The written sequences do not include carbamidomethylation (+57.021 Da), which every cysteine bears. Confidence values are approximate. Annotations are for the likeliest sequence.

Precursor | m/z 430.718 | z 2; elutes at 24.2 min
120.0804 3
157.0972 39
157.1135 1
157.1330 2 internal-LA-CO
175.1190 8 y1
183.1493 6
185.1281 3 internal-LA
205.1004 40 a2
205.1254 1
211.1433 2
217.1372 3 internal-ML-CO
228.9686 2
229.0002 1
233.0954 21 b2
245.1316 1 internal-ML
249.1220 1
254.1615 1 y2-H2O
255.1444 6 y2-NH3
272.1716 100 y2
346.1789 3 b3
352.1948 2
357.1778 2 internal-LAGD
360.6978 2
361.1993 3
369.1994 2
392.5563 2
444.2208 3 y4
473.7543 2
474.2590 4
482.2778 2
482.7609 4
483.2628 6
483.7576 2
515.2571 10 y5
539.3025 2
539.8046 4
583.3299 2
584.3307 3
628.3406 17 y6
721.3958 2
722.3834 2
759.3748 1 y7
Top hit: TMLAGDPR (confident, 99%)
Modified residues: none; Formula: C35H61N11O12S; Theoretical neutral mass: 859.4222 Da; Bond coverage: 6 of 7; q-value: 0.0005

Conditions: Sample conditions: organism: Metallosphaera javensis; material: whole cells; treatment: none (host monoculture). Digest: trypsin. Recorded with HCD fragmentation (instrument: Orbitrap Exploris 480).